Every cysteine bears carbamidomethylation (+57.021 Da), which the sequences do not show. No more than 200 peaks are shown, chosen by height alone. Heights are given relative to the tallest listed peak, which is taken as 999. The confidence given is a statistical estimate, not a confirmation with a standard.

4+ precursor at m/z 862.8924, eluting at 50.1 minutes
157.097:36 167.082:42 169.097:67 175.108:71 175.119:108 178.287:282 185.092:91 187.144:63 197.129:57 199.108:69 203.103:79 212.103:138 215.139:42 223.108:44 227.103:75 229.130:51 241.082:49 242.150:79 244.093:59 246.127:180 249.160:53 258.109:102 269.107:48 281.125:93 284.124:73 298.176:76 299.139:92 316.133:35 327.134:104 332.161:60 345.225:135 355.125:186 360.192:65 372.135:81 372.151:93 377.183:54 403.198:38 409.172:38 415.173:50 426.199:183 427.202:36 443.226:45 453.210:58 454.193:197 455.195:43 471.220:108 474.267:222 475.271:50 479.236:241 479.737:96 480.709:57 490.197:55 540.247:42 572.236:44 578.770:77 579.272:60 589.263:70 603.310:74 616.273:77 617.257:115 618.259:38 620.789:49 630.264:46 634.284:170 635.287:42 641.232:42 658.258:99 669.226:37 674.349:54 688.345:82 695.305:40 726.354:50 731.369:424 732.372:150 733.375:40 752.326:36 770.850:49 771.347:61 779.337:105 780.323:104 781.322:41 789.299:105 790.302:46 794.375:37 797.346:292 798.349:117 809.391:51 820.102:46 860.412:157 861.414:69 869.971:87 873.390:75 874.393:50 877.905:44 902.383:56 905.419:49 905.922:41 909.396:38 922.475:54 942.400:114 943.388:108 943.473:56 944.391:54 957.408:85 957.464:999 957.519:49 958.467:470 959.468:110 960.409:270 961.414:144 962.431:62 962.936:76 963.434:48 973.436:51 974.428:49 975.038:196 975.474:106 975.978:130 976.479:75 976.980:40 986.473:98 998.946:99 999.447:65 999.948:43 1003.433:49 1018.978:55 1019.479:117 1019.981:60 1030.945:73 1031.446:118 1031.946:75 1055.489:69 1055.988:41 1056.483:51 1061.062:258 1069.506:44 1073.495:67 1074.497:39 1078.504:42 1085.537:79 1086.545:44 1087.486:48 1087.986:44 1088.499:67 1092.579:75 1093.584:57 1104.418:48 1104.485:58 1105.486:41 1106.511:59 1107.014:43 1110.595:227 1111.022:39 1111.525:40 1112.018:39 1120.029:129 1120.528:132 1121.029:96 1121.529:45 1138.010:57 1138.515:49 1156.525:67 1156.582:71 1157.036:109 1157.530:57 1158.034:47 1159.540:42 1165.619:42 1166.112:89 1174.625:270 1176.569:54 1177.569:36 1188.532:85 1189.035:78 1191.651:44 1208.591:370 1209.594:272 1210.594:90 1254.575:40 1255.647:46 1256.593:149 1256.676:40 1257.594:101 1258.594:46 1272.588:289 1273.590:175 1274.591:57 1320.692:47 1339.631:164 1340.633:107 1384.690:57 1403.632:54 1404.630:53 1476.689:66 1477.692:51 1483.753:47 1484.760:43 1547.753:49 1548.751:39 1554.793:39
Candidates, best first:
* QENVYYYITTLNENYHM[+15.9949]PAMPEGAEEGIR (confidence 60%)
* QENVYYYITTLNENYHMPAM[+15.9949]PEGAEEGIR (confidence 40%)
These differ only in where the modification sits.
Taxon: Escherichia coli | Precursor neutral mass: 3447.540 Da
Fragment annotation (first sequence): 957.464 y9, 958.467 y9 isotope, 731.369 y7, 797.346 b6, 960.409 b7, 479.236 y9^2+, 474.267 y4, 454.193 b4-17, 355.125 b3-17, 634.284 b5, 1339.631 y13-64, 860.412 y8, 732.372 y7 isotope, 1256.593 y12, 961.414 b7 isotope, 345.225 y3, 1031.446 y18^2+ isotope, 798.349 b6 isotope, 617.257 b5-17, 942.400 b7-18, 959.468 y9 2nd isotope, 175.119 y1, 471.220 b4, 943.388 b7-17, 1340.633 y13-64 isotope, 779.337 b6-18, 327.134 internal YY, 780.323 b6-17, 258.109 b2, 1257.594 y12 isotope, 998.946 y18-64^2+, 479.737 y9^2+ isotope, 372.151 b3, 299.139 internal YY-28, 185.092 internal TT-18, 1188.532 y21^2+, 203.103 internal TT, 1189.035 y21^2+ isotope, 616.273 b5-18, 227.103 internal PE, 1031.946 y18^2+ 2nd isotope, 603.310 y5, 284.124 internal PEG, 1030.945 y18^2+, 175.108 internal TT-28, 589.263 internal VYYY, 861.414 y8 isotope, 1055.489 b8-18, 199.108 internal PE-28, 1156.525 b9-18, 169.097 internal PA, 1073.495 b8, 1088.499 y10, 1476.689 y14-64, 999.447 y18-64^2+ isotope, 187.144 internal IT-28, 771.347 y14^2+ isotope, 244.093 internal EN, 453.210 b4-18, 197.129 internal IT-18, 1157.530 b9-18 isotope, 1138.010 y20^2+, 490.197 internal YYY, 944.391 b7-17 isotope, 674.349 y6, 1403.632 y13, 377.183 internal NVY, 1404.630 y13 isotope, 1056.483 b8-18 isotope, 1477.692 y14-64 isotope, 475.271 y4 isotope, 415.173 internal NYH, 770.850 y14^2+, 241.082 b2-17, 1138.515 y20^2+ isotope, 1087.486 y19^2+, 1258.594 y12 2nd isotope, 443.226 a4, 1087.986 y19^2+ isotope, 999.948 y18-64^2+ 2nd isotope, 455.195 b4-17 isotope, 635.287 b5 isotope, 215.139 internal IT, 1159.540 y11, 540.247 internal NVYY, 781.322 b6-17 isotope, 733.375 y7 2nd isotope, 1074.497 b8 isotope, 618.259 b5-17 isotope, 909.396 y16^2+, 316.133 internal M[+15.9949]PA

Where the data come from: Taxonomy: Escherichia coli. The sample: run type: fraction series; strain: K12; material: affinity pull-down eluate from cell lysate; genotype: SPA-tagged yacL; treatment: anti-FLAG pull-down, bait YacL; extract: sulfo-SDA crosslinked tryptic peptides, peptide size exclusion fraction; fraction: SEC fraction 06. Digestion enzyme: trypsin. Source instrument: Orbitrap Fusion Lumos.